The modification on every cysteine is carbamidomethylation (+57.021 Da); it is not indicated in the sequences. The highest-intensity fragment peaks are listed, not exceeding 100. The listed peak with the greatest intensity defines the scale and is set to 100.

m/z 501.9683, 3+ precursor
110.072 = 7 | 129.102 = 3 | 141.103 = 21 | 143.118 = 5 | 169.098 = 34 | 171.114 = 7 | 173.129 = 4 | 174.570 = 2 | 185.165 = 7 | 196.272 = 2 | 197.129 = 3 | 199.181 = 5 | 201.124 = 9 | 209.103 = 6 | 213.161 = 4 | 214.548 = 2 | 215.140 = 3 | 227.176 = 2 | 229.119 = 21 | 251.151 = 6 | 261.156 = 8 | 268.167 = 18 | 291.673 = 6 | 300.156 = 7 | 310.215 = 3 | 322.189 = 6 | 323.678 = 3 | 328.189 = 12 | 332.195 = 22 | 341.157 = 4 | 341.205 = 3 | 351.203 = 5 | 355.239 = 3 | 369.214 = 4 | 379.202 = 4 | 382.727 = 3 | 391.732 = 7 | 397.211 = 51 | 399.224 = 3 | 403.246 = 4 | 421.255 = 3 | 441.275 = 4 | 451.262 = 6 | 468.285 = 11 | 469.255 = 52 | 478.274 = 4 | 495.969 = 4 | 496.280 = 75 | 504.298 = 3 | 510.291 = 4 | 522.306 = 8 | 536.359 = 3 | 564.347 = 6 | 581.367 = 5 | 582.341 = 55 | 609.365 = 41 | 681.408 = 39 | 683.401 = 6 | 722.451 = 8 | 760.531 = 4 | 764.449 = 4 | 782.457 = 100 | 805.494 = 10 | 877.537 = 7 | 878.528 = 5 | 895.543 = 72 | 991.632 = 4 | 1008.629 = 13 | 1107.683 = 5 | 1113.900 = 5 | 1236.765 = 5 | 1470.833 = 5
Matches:
- PAVEVILTVLHAGGK 0.99
Backbone bonds with an ion: 11 of 14
Order taken from the database: P1-A2, G13-K15
Fragment ions: 110.072 H immonium, 129.102 y1-H2O, 141.103 a2, 143.118 int AV-CO, 169.098 b2, 171.114 int AV, 173.129 int TV-CO, 185.165 int VI-CO, 197.129 int LT-H2O, 199.181 int IL-CO, 201.124 int TV, 209.103 int HA, 213.161 int VI, 215.140 int LT, 227.176 int IL, 229.119 int VE, 251.151 int LH, 261.156 y3, 268.167 b3, 291.673 y6++, 300.156 int AVE, 322.189 int LHA, 328.189 int VEV, 332.195 y4, 341.205 y7++, 369.214 a4, 379.202 b4-H2O, 382.727 y8-H2O++, 391.732 y8++, 397.211 b4, 399.224 int AVEV, 441.275 int VEVI, 468.285 a5, 469.255 y5, 478.274 b5-H2O, 495.969 precursor-H2O+++, 496.280 b5, 581.367 a6, 582.341 y6, 609.365 b6, 681.408 y7, 722.451 b7, 764.449 y8-H2O, 782.457 y8, 805.494 b8-H2O, 877.537 y9-H2O, 895.543 y9, 1008.629 y10

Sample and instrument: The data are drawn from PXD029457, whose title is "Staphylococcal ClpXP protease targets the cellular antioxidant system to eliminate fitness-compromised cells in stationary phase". The sample was obtained from Staphylococcus aureus. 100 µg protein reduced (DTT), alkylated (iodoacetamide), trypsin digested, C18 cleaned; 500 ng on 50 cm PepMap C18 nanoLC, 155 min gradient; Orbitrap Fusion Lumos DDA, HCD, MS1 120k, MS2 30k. Proteins were digested with trypsin. Instrument | Orbitrap Fusion Lumos.